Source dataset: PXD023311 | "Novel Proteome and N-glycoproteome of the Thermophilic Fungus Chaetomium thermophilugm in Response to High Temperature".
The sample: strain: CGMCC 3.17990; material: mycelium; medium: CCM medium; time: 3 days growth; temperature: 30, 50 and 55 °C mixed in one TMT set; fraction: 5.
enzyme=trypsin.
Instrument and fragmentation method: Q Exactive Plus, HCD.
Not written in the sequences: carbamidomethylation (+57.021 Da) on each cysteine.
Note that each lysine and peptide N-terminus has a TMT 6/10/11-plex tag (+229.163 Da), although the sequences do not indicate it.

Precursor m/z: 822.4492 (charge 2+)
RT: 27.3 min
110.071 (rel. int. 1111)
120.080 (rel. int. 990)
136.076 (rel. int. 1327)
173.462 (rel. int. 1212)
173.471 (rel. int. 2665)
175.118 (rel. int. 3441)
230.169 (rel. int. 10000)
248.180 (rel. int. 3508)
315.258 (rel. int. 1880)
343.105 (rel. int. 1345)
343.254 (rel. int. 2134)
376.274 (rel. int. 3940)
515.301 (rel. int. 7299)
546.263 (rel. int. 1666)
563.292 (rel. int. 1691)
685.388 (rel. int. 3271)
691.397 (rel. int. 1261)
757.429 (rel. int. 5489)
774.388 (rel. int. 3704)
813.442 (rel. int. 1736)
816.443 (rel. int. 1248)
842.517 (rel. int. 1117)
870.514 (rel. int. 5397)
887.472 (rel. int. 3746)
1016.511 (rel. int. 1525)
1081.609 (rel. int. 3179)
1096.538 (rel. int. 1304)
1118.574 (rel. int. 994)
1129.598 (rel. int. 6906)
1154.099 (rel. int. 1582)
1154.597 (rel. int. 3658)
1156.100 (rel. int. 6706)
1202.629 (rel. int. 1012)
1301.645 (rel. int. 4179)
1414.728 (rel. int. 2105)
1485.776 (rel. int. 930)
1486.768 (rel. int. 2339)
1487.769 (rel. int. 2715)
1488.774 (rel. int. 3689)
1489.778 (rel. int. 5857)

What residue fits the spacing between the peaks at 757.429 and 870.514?
A difference of 113.085 is observed; it matches leucine or isoleucine (L/I), residue mass 113.084.

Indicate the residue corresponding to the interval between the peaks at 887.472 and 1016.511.
The match is glutamate (E): gap 129.039, residue mass 129.043.

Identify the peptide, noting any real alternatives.
LGDLELPNPGYAR, probability 0.99

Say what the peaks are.
m/z 175.118: y1
m/z 563.292: y5
m/z 774.388: y7
m/z 887.472: y8
m/z 1016.511: y9
m/z 1129.598: y10
m/z 1301.645: y12
m/z 343.254: b1
m/z 515.301: b3
m/z 757.429: b5
m/z 870.514: b6
m/z 1081.609: b8
m/z 546.263: y5-NH3
m/z 315.258: a1
m/z 842.517: a6
m/z 813.442: parent-H2O^2+
m/z 136.076: imm. Y
m/z 230.169: tag ion